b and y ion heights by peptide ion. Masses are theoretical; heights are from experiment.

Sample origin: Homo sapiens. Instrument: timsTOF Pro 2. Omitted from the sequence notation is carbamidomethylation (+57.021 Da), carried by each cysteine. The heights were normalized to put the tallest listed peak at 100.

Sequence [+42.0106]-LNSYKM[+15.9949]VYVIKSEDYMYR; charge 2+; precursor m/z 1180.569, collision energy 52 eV
(648.335,38) "b5"; (963.388,77) "y7"; (1057.502,100) "b8"; (1091.483,42) "y8"; (1156.571,95) "b9";
(1204.567,32) "y9"; (1269.655,50) "b10"; (1397.750,74) "b11"

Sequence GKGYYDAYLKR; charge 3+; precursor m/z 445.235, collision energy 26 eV
(325.703,100) "y5^2"; (383.216,55) "y6^2"; (416.298,9) "y3"; (464.748,35) "y7^2"; (546.280,22) "y8^2";
(569.272,57) "b5"; (579.361,90) "y4"; (650.398,22) "y5"; (684.299,41) "b6"; (755.336,38) "b7";
(765.425,42) "y6"; (928.489,20) "y7"

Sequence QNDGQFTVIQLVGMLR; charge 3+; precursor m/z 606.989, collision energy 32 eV
(476.265,72) "y4"; (575.333,41) "y5"; (688.417,83) "y6"; (816.476,100) "y7"; (929.560,52) "y8"

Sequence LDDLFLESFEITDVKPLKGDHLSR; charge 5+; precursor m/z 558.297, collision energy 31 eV
(256.651,40) "y4^2"; (344.145,94) "b3"; (375.235,100) "y3"; (463.264,85) "y8^2"; (511.791,98) "y9^2";
(512.294,85) "y4"; (575.838,60) "y10^2"; (604.298,42) "b5"; (625.372,74) "y11^2"; (684.342,58) "y6";
(733.410,89) "y13^2"; (812.437,15) "y7"; (854.473,74) "y15^2"; (1022.574,20) "y9"; (1150.669,20) "y10"

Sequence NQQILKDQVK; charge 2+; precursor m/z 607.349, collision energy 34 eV
(243.109,42) "b2"; (246.181,35) "y2"; (371.167,49) "b3"; (374.240,19) "y3"; (484.251,55) "b4";
(489.267,60) "y4"; (597.336,29) "b5"; (617.362,100) "y5"; (730.446,61) "y6"; (840.457,50) "b7";
(843.530,92) "y7"; (968.516,8) "b8"; (971.588,28) "y8"

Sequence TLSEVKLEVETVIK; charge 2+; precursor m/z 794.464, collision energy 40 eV
(260.197,89) "y2"; (302.171,90) "b3"; (431.214,69) "b4"; (460.313,69) "y4"; (530.282,32) "b5";
(589.356,16) "y5"; (688.424,36) "y6"; (771.461,100) "b7"; (817.467,15) "y7"; (900.504,58) "b8";
(930.551,26) "y8"; (999.572,31) "b9"; (1058.646,14) "y9"; (1229.662,29) "b11"; (1328.731,25) "b12";
(1373.789,45) "y12"

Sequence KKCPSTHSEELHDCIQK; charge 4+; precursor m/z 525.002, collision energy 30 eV
(388.255,20) "y3"; (400.690,73) "y6^2"; (417.228,65) "b3"; (420.213,70) "b7^2"; (463.729,10) "b8^2";
(514.281,35) "b4"; (528.251,53) "b9^2"; (548.286,60) "y4"; (586.274,100) "y9^2"; (592.772,42) "b10^2";
(629.790,25) "y10^2"; (649.314,10) "b11^2"; (663.313,50) "y5"; (698.320,54) "y11^2"; (775.357,50) "b13^2";
(800.372,9) "y6"; (911.914,90) "b15^2"; (913.456,9) "y7"; (1042.499,43) "y8"; (1258.573,22) "y10";
(1395.632,50) "y11"

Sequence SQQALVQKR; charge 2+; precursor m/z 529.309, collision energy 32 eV
(303.214,100) "y2"; (431.272,25) "y3"; (530.341,70) "y4"; (643.425,91) "y5"; (842.521,57) "y7";
(970.579,11) "y8"

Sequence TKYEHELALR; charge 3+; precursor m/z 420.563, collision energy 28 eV
(288.203,43) "y2"; (359.240,15) "y3"; (369.716,56) "y6^2"; (434.238,15) "y7^2"; (451.224,40) "b7^2";
(472.324,100) "y4"; (515.769,19) "y8^2"; (601.367,85) "y5"; (738.426,40) "y6"; (867.468,22) "y7";
(1030.532,31) "y8"